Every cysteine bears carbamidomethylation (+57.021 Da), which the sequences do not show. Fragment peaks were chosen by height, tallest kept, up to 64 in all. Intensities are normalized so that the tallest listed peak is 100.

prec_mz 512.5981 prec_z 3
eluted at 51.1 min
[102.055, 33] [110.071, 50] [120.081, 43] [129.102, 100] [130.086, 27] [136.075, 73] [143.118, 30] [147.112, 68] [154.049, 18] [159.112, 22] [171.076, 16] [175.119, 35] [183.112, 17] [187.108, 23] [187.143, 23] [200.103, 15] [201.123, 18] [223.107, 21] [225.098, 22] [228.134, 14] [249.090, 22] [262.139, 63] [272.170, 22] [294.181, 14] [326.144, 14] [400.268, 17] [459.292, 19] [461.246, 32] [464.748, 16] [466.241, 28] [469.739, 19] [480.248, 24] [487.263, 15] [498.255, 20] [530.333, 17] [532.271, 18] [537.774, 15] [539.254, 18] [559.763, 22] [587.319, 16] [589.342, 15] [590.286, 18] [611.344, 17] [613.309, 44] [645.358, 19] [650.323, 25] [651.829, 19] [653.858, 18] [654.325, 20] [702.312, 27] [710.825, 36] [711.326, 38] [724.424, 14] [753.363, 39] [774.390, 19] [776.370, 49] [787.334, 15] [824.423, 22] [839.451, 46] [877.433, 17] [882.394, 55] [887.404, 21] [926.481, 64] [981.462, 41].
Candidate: DNETRYNLALAQK (probable, 90%)
PTMs: none; Chemical formula: C65H106N20O23; Theoretical neutral mass: 1534.7740 Da; Bond coverage: 5 of 12; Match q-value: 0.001; Order not fixed by the main ion series: D1-N2, T4-L8, L10-Q12
Assignments: imm(E) 102.055, y1-H2O 129.102, y1-NH3 130.086, imm(Y) 136.075, y1 147.112, y4 459.292, y5 530.333, b9^2 539.254, y10^2 589.342, y11-NH3^2 645.358, y11^2 653.858
Probable co-eluting peptide: VSDIITYSK (2+), giving b2 187.108, y4 498.255, y5 611.344, y6 724.424, y7 839.451, y8 926.481

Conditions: Protease: trypsin. Peptides were fragmented with HCD and the spectra were recorded on Orbitrap Exploris 480.